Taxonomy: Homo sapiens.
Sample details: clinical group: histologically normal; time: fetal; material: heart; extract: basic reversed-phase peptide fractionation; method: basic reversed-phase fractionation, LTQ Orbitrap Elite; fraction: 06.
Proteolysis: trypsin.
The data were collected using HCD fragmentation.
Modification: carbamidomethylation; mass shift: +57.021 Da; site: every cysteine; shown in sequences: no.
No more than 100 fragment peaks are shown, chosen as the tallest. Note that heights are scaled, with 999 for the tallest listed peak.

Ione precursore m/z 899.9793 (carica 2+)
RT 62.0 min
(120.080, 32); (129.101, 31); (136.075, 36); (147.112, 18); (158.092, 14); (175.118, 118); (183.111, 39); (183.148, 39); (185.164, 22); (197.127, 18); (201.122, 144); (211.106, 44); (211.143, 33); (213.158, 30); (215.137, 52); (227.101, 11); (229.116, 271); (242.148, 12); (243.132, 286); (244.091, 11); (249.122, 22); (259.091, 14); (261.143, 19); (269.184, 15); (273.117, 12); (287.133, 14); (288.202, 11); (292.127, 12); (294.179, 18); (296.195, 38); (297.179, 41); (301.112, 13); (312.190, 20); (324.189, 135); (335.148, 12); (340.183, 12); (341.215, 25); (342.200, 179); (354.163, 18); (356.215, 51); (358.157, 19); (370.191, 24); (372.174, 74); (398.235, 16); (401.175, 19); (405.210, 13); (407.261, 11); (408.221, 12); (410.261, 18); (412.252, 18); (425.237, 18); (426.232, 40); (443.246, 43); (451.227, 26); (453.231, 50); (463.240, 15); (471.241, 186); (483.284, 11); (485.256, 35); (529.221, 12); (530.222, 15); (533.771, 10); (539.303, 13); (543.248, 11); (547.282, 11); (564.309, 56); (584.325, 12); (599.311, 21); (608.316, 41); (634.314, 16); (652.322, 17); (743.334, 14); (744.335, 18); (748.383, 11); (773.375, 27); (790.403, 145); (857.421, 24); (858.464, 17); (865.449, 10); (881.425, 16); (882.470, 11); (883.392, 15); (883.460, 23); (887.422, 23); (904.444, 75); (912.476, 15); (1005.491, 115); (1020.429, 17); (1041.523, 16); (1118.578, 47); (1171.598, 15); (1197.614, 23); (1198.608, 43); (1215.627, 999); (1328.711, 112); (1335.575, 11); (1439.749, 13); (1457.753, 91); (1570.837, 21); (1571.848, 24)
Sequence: EVIELPLTNPELFQ[+0.9840]R (strong, 90%)
Modified residues: deamidation on Q14 | Elemental formula: C82H131N19O26 | Theoretical neutral mass: 1797.9513 Da | Protein's organism: Homo sapiens | Order not shown by the fragments: E1-V2, P10-E11, F13-Q14
Assigned peaks:
ion	m/z
imm F	120.080
y1-NH3	158.092
y1	175.118
int(LP-CO)	183.148
int(VI-CO)	185.164
int(LT-H2O)	197.127
a2	201.122
b2-H2O	211.106
int(LP)	211.143
int(VI)	213.158
int(LT)	215.137
int(PE)	227.101
b2	229.116
int(IE)	243.132
y2-NH3	287.133
int(PLT-H2O)	294.179
int(PLT)	312.190
b3-H2O	324.189
int(ELP)	340.183
b3	342.200
int(IEL)	356.215
int(PLTN)	426.232
a4	443.246
y3	451.227
b4-H2O	453.231
b4	471.241
y4-NH3	547.282
y4	564.309
b5	584.325
y10-H2O^2	599.311
y10^2	608.316
int(PLTNPE)	652.322
y6-NH3	773.375
y6	790.403
y7-NH3	887.422
y7	904.444
y8	1005.491
y9	1118.578
y10-H2O	1197.614
y10-NH3	1198.608
y10	1215.627
y11	1328.711
y12-H2O	1439.749
y12	1457.753
y13	1570.837
y13 13C	1571.848